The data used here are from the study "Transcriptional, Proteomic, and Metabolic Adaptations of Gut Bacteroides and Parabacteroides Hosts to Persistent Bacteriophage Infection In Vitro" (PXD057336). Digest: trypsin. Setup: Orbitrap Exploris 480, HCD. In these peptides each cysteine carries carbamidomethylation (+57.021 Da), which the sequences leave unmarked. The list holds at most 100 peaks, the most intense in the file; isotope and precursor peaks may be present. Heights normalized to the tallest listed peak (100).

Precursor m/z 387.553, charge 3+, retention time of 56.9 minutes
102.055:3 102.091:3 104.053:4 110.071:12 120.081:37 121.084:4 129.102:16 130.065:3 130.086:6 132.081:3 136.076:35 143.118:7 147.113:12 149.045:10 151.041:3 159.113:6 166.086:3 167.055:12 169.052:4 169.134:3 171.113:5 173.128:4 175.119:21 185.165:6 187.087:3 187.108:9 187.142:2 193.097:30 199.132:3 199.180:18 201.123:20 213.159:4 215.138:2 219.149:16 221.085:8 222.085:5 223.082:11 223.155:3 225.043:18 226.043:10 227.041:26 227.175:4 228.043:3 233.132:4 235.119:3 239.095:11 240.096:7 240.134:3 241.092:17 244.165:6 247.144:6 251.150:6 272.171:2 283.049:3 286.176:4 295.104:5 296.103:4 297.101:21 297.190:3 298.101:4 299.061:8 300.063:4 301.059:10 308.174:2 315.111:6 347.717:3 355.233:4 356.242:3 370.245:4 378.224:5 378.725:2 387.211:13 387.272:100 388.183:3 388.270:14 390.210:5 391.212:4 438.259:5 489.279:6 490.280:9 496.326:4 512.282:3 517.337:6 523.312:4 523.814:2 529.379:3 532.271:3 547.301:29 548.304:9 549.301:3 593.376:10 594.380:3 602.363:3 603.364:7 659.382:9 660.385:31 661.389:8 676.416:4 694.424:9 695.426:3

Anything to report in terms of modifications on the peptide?
No, none.

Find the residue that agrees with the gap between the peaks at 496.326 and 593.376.
Gap 97.050: proline (P), residue mass 97.053.

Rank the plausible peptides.
GYFVTPHIVK
Probability: 99%

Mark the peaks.
* 110.071 = imm. H
* 120.081 = imm. F
* 121.084 = imm. F M+1
* 129.102 = y1-H2O
* 130.086 = y1-NH3
* 136.076 = imm. Y
* 147.113 = y1
* 193.097 = a2
* 297.190 = y5++
* 347.717 = y6++
* 496.326 = y4
* 593.376 = y5
* 594.380 = y5 M+1
* 676.416 = y6-H2O
* 694.424 = y6
* 695.426 = y6 M+1

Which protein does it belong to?
Penicillin-binding protein 2 (mrdA, A0A4Q5HDW5, Bacteroides intestinalis), residues 473 to 482; the same sequence is also encoded elsewhere (other genes: 3).

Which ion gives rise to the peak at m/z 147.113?
Peak at m/z 147.113, assigned y1: the last residue (K), charge 1+.